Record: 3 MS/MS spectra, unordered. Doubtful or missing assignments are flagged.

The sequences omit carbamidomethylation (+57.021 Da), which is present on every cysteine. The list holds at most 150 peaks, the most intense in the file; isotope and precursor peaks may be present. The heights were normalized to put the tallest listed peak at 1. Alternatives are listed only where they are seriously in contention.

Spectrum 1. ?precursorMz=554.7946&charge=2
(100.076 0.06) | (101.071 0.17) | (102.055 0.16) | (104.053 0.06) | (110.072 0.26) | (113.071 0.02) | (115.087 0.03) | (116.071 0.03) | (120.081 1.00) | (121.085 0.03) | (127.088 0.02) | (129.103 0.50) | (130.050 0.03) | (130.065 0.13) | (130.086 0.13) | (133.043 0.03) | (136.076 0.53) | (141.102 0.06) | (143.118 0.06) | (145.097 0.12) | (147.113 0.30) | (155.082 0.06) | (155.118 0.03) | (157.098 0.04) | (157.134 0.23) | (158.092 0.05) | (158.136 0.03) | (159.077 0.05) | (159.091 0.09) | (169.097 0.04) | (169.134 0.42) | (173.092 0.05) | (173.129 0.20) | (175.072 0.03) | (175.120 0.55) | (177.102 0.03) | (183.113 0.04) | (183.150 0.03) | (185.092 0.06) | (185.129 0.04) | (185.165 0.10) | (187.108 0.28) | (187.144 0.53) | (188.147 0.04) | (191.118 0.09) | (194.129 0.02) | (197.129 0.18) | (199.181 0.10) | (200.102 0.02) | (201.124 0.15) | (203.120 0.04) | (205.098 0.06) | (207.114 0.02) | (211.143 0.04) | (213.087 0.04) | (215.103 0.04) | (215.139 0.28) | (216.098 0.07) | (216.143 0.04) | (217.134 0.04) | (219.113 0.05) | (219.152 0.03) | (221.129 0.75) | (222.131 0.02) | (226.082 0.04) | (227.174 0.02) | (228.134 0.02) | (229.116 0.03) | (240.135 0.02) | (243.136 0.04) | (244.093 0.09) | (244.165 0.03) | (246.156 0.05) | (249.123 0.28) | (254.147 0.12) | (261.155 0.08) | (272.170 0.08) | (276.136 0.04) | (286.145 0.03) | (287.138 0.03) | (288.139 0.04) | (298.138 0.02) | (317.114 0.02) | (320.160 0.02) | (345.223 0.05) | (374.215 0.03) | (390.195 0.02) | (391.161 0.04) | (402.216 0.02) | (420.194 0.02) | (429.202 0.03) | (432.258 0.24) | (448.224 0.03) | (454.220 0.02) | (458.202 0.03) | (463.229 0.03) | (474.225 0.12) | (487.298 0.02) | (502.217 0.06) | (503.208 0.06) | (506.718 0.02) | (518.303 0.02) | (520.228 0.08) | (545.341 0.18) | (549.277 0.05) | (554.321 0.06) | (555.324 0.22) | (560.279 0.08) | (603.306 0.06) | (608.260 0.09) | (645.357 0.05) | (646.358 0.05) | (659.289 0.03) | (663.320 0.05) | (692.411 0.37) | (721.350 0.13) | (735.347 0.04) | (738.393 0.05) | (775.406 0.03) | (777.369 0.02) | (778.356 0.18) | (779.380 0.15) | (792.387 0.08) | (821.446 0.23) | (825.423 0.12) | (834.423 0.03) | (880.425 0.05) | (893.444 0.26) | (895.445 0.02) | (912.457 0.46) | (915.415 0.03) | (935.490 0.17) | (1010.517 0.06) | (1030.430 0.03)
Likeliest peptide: ATNEFISGIR at M+1
Assignment confidence: 99%
Modifications: none
Calculated mass: 1106.5720 Da
Share of listed intensity explained: 23%
Source protein: Multidrug resistance protein A (Tb08.26N11.730, Q581W6)
Residues: 437-446
Protein's organism: Trypanosoma brucei
Neutral mass: 1107.575 Da (M+1 peak)
Stretches of unproven order: A1-T2, G8-I9
Fragment assignments: y1 +R at 175.120 | y3 +GI at 345.223 | y4 +S at 432.258 | y5 +I at 545.341 | y6 +F at 692.411 | y7 +E at 821.446 | y8 +N at 935.490 | b2 +AT at 173.092 | b3 +N at 287.138 | y1-17 at 158.092 | b2-18 at 155.082 | a2 at 145.097 | internal NEF at 391.161 | imm E at 102.055 | imm F at 120.081 | imm F iso1 at 121.085

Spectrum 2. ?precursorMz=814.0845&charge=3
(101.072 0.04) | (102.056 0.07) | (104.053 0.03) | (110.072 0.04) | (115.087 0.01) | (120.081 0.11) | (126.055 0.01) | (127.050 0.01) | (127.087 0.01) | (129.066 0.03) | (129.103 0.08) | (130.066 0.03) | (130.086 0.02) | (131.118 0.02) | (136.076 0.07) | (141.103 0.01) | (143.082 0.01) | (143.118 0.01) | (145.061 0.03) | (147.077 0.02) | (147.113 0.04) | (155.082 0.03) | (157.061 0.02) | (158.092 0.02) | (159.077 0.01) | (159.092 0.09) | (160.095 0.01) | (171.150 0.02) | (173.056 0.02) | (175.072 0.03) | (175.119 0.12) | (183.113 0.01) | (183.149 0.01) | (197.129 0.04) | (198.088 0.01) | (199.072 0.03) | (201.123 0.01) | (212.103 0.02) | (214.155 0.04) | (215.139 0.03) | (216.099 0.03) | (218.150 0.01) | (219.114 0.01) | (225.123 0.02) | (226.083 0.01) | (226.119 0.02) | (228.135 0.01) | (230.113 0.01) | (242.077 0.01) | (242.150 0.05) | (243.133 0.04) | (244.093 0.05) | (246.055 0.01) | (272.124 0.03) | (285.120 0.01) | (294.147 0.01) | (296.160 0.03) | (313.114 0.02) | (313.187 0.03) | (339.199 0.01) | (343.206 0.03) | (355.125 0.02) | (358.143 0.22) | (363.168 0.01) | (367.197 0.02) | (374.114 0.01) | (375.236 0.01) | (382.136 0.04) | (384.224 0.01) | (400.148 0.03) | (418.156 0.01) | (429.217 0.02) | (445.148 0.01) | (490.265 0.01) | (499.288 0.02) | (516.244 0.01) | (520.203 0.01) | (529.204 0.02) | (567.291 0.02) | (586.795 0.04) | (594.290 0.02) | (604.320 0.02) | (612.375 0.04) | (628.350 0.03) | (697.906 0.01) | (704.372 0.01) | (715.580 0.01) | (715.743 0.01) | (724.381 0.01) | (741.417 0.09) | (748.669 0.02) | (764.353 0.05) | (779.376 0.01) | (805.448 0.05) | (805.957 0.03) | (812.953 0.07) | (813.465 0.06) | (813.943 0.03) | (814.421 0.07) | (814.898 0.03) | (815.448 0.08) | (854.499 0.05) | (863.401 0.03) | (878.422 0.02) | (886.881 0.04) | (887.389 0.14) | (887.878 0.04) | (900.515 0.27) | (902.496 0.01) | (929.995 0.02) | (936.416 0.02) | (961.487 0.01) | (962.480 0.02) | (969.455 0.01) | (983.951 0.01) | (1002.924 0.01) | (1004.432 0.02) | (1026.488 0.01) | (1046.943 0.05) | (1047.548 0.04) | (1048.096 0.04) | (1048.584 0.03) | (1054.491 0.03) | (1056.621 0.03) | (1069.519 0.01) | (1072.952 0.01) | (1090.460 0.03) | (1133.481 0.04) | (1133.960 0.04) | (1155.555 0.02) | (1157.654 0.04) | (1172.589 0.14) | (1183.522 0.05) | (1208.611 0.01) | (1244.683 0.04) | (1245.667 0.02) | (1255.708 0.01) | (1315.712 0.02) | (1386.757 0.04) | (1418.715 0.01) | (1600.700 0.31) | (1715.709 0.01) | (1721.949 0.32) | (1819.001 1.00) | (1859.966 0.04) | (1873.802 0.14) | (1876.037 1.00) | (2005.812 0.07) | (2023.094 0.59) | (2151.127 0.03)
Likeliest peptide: no reliable match
Neutral mass: 2439.232 Da

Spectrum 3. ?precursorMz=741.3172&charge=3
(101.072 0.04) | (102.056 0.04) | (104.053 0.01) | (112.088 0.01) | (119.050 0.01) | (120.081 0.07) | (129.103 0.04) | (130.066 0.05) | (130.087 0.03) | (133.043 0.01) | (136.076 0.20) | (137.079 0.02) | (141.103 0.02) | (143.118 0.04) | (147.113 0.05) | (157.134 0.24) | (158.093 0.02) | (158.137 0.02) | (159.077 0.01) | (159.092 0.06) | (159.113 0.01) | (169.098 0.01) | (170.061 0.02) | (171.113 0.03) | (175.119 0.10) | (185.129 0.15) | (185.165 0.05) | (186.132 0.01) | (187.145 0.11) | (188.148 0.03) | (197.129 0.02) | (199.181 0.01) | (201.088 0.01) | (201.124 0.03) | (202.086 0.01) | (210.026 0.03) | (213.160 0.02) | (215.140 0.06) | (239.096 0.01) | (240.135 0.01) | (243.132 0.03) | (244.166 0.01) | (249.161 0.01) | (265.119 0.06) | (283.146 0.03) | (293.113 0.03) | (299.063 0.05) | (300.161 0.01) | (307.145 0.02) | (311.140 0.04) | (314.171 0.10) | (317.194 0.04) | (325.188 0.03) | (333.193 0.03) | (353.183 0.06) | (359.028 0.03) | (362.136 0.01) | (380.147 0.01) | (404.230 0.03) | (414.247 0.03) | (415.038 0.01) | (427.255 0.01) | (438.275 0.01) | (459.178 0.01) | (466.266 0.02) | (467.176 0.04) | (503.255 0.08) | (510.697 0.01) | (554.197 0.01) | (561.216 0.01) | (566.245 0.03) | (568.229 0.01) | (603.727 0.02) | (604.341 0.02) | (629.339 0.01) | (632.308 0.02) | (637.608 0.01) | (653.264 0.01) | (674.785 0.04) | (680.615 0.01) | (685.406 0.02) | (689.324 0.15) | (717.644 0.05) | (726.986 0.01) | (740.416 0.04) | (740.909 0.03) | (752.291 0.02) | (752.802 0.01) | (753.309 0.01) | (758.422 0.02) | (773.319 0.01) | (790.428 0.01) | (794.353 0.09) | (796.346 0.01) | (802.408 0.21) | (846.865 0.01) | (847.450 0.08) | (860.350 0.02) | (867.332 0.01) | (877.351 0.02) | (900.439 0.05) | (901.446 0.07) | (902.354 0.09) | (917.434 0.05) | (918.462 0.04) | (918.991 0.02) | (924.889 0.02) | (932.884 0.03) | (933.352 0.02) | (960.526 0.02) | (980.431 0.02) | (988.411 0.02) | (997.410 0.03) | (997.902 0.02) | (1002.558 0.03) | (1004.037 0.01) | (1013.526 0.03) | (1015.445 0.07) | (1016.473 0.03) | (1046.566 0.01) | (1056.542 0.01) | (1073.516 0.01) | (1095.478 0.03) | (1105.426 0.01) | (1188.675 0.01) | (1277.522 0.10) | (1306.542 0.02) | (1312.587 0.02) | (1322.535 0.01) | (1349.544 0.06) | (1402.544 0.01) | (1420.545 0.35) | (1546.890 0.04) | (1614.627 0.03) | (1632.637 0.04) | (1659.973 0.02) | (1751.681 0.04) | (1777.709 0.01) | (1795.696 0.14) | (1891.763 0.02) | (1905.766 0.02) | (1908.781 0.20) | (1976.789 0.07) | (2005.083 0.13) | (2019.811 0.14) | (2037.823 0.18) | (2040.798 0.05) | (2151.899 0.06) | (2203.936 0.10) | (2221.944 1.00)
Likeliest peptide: ALELYECMTGVDLGEGEAAR + a calcium ion in place of two protons (+37.947 Da) (site open)
Assignment confidence: 90%
Source protein: Kinesin-like protein (Tb10.61.1750, Q388B7)
Residues: 246-265
Protein's organism: Trypanosoma brucei
Neutral mass: 2220.930 Da
Fragment assignments: y1 +R at 175.119 | y3 +AA at 317.194 | y5 +GE at 503.255 | y6 +E at 632.308 | y7 +G at 689.324 | y8 +L at 802.408 | y9 +D at 917.434 | y11 +GV at 1073.516 | y15 at 1632.637 | y16 +Y at 1795.696 | y17 +L at 1908.781 | y18 +E at 2037.823 | y19^3 +L at 717.644 | b2 +AL at 185.129 | b3 +E at 314.171 | b4 +L at 427.255 | b12 at 1420.545 | b17 at 1905.766 | b18 +A at 1976.789 | y1-17 at 158.093 | y15-18 at 1614.627 | y17-17 at 1891.763 | y18-18 at 2019.811 | b12-18 at 1402.544 | a2 at 157.134 | precursor at 2221.944 | imm E at 102.056 | imm M at 104.053 | imm R-17 at 112.088 | imm C(cam) at 133.043 | imm Y at 136.076 | imm Y iso1 at 137.079 | a2 iso1 at 158.137 | b2 iso1 at 186.132

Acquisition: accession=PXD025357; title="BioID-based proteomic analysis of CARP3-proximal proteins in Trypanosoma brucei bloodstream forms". The sample analysed here came from Trypanosoma brucei. BioID streptavidin enrichment; short SDS-PAGE single band, reduction, alkylation, in-gel trypsin digest; nanoLC C18 108 min gradient on Q Exactive, positive mode, top-12 data-dependent HCD. The digest was prepared with trypsin. The mass spectrometer was Q Exactive. Note that fragments of known charge are reported as if singly charged.